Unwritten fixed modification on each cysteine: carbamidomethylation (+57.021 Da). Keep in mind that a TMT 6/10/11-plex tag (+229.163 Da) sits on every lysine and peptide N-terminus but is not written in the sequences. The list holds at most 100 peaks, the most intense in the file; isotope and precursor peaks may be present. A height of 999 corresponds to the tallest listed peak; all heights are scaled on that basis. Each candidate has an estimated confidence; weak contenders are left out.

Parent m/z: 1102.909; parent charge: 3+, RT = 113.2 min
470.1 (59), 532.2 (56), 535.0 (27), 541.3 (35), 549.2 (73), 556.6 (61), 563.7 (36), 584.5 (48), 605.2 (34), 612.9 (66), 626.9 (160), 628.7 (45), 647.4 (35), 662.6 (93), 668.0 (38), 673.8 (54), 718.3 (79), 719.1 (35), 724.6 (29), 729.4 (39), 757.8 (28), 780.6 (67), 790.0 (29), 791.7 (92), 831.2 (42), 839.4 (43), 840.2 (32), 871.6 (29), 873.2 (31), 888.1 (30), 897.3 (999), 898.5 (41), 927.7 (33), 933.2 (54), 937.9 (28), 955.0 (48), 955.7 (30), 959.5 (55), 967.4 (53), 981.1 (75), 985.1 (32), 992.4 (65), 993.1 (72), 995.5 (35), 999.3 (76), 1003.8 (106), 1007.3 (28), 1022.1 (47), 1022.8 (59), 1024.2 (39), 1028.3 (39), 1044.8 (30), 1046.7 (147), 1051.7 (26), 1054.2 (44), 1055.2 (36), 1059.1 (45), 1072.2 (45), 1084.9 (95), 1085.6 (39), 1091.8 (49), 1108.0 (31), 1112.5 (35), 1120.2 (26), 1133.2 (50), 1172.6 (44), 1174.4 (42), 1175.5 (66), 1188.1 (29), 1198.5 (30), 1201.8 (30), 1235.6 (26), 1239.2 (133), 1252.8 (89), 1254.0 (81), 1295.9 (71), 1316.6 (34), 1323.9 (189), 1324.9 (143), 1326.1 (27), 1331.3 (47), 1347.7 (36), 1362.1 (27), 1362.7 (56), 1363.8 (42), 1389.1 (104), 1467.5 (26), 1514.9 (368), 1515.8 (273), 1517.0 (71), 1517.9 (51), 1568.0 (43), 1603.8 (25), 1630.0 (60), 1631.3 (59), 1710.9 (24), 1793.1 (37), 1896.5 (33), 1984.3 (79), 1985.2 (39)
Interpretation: RVVPVTGWQAPGTVDPAMQQQLADEEVR (prob. 99%)
Modifications: only the fixed ones
Monoisotopic mass: 3305.7029 Da
Intensity explained: 44%
Bonds covered: 10 of 27
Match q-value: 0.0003
Protein's organism: Paratrimastix pyriformis
Measured neutral mass: 3305.705 Da
Stretches of unproven order: R1-V3, P4-V5, T6-Q9, P11-T13, P16-M18, Q21-A23, D24-R28
Fragment matches: 556.6 (a3), 584.5 (b3), 626.9 (b9(2+)), 647.4 (y5), 662.6 (b10(2+)), 780.6 (b5), 790.0 (b13(2+)), 897.3 (b15(2+)), 959.5 (y8), 1046.7 (b18(2+)), 1252.8 (b9), 1254.0 (b9 isotope), 1323.9 (b10), 1324.9 (b10 isotope), 1514.9 (y13), 1515.8 (y13 isotope), 1630.0 (y14), 1710.9 (y15-18), 1793.1 (b15)

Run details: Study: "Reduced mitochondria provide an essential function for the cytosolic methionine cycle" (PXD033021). Origin (species): Paratrimastix pyriformis. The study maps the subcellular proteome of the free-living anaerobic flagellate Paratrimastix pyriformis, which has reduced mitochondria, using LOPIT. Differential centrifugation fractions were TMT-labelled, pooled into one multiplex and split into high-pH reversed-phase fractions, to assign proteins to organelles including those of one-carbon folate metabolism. Differential centrifugation fractions (9 pellets plus cytosol); SP3 trypsin digestion; TMT10plex labelling; pooled and high-pH reversed-phase fractionated into 8 fractions; nanoLC on 50 cm EASY-Spray column, Orbitrap Fusion SPS-MS3. The sample: material: cells; tmt channels: differential centrifugation subcellular fractions (LOPIT). Protease: trypsin. Instrument used: Orbitrap Fusion. Fragmentation used: CID. Low-resolution MS/MS; allow 0.5 m/z on fragment masses.